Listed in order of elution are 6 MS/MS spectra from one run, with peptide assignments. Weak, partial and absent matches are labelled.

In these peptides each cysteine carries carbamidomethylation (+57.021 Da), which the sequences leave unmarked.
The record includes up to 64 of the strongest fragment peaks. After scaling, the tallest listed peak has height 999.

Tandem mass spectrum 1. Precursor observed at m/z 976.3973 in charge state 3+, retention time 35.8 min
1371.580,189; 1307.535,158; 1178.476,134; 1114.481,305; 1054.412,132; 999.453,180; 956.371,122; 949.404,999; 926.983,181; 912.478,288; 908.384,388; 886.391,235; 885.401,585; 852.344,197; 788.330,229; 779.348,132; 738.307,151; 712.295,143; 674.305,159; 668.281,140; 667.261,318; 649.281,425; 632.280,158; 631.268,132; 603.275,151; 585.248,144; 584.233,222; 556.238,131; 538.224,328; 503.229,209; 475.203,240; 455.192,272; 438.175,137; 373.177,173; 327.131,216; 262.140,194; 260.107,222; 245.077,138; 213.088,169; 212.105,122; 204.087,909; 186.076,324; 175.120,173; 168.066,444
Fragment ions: 262.140 y2, 538.224 y4, 667.261 y5, 738.307 y6, 852.344 y7, 949.404 y8, 475.203 y8++, 1178.476 y10, 1307.535 y11, 260.107 b2, 503.229 b4, 632.280 b5, 779.348 b6, 908.384 b7, 373.177 y3-H2O, 674.305 y6-CH4SO, 885.401 y8-CH4SO, 1371.580 y12-CH4SO, 327.131 internal PDN, 455.192 internal PDNQ, 584.233 internal PDNQE, 712.295 internal PDNQEQ
Top candidate: MQKDEFEPDNQEQEDNPNAEM(ox)EDK at M+1
Match probability: 98%
PTMs: oxidation on M21; Backbone bonds with an ion: 13 of 23

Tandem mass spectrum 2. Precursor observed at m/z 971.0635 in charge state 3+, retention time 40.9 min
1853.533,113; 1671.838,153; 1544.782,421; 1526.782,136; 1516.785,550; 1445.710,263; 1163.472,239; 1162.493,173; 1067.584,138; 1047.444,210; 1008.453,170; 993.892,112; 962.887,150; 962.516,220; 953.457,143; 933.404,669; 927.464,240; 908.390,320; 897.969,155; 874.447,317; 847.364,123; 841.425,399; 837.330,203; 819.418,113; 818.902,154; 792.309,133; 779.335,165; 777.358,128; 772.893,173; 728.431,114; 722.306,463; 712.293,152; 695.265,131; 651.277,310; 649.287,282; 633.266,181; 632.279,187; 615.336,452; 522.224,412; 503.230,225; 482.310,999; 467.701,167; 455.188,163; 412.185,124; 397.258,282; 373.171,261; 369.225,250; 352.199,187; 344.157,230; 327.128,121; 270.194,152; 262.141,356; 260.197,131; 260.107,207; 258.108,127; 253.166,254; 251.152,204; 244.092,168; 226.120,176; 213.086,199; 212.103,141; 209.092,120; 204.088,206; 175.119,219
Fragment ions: 262.141 y2, 522.224 y4, 651.277 y5, 722.306 y6, 933.404 y8, 1047.444 y9, 260.107 b2, 503.230 b4, 632.279 b5, 779.335 b6, 908.390 b7, 373.171 y3-H2O, 633.266 y5-H2O, 412.185 internal PNAE, 455.188 internal PDNQ, 712.293 internal PDNQEQ
Top candidate: MQKDEFEPDNQEQEDNPNAEMEDK at M+1
Match probability: 80%

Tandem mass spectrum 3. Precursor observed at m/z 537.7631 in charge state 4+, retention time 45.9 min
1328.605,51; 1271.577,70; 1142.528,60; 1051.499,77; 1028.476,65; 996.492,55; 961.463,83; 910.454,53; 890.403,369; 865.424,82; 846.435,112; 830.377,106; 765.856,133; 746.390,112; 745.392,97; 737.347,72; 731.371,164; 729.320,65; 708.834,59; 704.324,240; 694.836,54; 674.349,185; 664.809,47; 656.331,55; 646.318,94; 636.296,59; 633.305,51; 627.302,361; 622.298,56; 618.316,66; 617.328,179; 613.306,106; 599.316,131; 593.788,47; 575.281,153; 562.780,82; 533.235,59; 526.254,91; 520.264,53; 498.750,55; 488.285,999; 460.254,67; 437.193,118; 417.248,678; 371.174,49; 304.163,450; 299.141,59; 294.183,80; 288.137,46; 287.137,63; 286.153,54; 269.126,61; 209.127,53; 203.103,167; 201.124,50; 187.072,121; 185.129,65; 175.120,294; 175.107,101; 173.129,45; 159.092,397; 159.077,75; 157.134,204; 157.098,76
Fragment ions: 175.120 y1, 304.163 y2, 417.248 y3, 209.127 y3++, 488.285 y4, 617.328 y5, 674.349 y6, 731.371 y7, 203.103 b2, 745.392 b6, 996.492 b9, 498.750 b9++, 562.780 b11++, 627.302 b12++, 708.834 b13++, 737.347 b14++, 765.856 b15++, 830.377 b16++, 286.153 y2-H2O, 287.137 y2-NH3, 599.316 y5-H2O, 1271.577 y12-NH3, 371.174 b3-H2O, 175.107 a2, 157.134 internal AL-CO, 159.077 internal GE-CO, 185.129 internal AL, 187.072 internal GE, 288.137 internal TW, 159.092 imm. W, 746.390 b6 13C
Top candidate: TTWDKLGGHAGEYGGEALER at M+1
Match probability: 99%
PTMs: none; Backbone bonds with an ion: 12 of 19

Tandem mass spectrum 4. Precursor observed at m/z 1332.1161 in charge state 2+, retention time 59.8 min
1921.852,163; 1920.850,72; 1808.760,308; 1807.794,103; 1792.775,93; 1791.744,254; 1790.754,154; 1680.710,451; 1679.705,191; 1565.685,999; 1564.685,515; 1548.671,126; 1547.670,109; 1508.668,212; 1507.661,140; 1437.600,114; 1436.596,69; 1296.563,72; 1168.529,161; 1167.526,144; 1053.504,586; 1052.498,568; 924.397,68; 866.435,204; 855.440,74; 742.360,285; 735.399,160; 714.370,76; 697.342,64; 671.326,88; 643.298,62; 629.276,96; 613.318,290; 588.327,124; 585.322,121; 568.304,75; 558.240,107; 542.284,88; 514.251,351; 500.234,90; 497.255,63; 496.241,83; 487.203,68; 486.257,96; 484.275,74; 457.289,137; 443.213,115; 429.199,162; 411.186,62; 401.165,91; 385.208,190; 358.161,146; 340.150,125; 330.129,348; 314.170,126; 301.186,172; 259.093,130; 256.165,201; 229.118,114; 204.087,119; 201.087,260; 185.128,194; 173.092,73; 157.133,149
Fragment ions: 301.186 y3, 457.289 y4, 588.327 y5, 735.399 y6, 866.435 y7, 1052.498 y9, 1167.526 y10, 1296.563 y11, 1507.661 y13, 1564.685 y14, 1679.705 y15, 1920.850 y17, 185.128 b2, 256.165 b3, 385.208 b4, 514.251 b5, 613.318 b6, 742.360 b7, 855.440 b8, 1547.670 y14-NH3, 1790.754 y16-NH3, 496.241 b5-H2O, 157.133 a2, 486.257 a5, 585.322 a6, 714.370 a7, 173.092 internal AE-CO, 201.087 internal AE, 229.118 internal EV, 259.093 internal EE, 314.170 internal LAE, 330.129 internal AEE, 340.150 internal EEV-H2O, 358.161 internal EEV, 429.199 internal AEEV, 443.213 internal LAEE, 487.203 internal EEVE, 1053.504 y9 13C, 1168.529 y10 13C, 1508.668 y13 13C, 1548.671 y14-NH3 13C, 1565.685 y14 13C, 1680.710 y15 13C, 1791.744 y16-NH3 13C, 1921.852 y17 13C
Top candidate: ALAEEVEIQDGPNEDGEMFMRPGK at M+1
Match probability: 99%
PTMs: none; Backbone bonds with an ion: 18 of 23

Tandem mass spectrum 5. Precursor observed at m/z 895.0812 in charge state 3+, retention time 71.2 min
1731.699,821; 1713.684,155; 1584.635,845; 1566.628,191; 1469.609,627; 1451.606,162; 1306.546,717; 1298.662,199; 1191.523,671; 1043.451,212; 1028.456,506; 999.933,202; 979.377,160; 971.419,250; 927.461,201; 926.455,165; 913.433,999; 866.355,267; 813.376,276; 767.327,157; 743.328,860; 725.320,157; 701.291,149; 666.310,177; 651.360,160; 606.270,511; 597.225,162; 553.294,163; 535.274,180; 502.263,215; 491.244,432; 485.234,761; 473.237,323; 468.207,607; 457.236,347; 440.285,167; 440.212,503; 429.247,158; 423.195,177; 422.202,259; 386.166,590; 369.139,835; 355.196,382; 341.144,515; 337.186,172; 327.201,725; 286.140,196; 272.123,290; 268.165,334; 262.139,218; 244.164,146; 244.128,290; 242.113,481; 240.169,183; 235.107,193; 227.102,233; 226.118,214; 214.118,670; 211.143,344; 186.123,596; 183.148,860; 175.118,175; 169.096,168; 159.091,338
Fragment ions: 262.139 y2, 491.244 y4, 606.270 y5, 743.328 y6, 913.433 y8, 1028.456 y9, 1191.523 y10, 1306.546 y11, 1469.609 y12, 1584.635 y13, 1731.699 y14, 866.355 y14++, 971.419 y16++, 999.933 y17++, 1043.451 y18++, 272.123 b3, 386.166 b4, 485.234 b5, 473.237 y4-H2O, 725.320 y6-H2O, 1451.606 y12-H2O, 1566.628 y13-H2O, 1713.684 y14-H2O, 369.139 b4-NH3, 468.207 b5-NH3, 244.128 a3, 457.236 a5, 183.148 internal PI-CO, 186.123 internal VN-CO, 211.143 internal PI, 214.118 internal VN, 242.113 internal SGP, 268.165 internal GPI, 286.140 internal DGL, 327.201 internal NVI, 355.196 internal ISGP, 423.195 internal DGLH
Top candidate: N(deam)GVNVISGPIFDYDYDGLHDTQDK
Match probability: 95%
PTMs: deamidation on N1; Backbone bonds with an ion: 17 of 23

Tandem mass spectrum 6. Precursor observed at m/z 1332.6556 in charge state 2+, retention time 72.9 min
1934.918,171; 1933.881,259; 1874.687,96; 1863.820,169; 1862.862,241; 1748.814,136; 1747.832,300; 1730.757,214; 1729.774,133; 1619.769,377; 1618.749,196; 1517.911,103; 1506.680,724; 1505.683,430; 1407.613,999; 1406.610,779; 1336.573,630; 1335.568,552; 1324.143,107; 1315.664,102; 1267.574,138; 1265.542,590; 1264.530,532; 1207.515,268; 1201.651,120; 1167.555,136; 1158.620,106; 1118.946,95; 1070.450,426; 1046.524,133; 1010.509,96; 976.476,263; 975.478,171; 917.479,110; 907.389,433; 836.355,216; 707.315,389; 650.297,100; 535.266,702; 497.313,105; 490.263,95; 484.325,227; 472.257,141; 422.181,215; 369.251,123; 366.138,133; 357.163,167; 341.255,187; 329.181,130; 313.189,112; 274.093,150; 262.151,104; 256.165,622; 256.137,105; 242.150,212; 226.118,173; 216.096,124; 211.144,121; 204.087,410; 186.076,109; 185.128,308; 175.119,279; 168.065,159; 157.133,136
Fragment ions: 175.119 y1, 262.151 y2, 422.181 y3, 535.266 y4, 650.297 y5, 707.315 y6, 836.355 y7, 907.389 y8, 1070.450 y9, 1207.515 y10, 1264.530 y11, 1335.568 y12, 1406.610 y13, 1505.683 y14, 1618.749 y15, 185.128 b2, 256.165 b3, 369.251 b4, 497.313 b5, 917.479 b9, 1158.620 b11, 1729.774 y16-NH3, 157.133 a2, 341.255 a4, 216.096 internal QS, 242.150 internal LQ, 313.189 internal ALQ, 329.181 internal LQS, 1265.542 y11 13C, 1336.573 y12 13C, 1407.613 y13 13C, 1506.680 y14 13C
Top candidate: IAALQSFADQLVAAGHYAEGDICSR at M+1
Match probability: 85%
Could also be: IAALQSFADQ(deam)LVAAGHYAEGDICSR - 10%
Deamidation and a 13C precursor both add about 1 Da.
PTMs: only the fixed ones; Backbone bonds with an ion: 20 of 24

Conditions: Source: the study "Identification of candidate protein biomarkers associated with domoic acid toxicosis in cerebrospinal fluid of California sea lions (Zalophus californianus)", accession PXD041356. The biological material was derived from Zalophus californianus. The sample: material: cerebrospinal fluid; setting: stranded animals in rehabilitation, collected post-mortem. The enzyme used for digestion was trypsin. Instrument for these spectra: Orbitrap Fusion Lumos.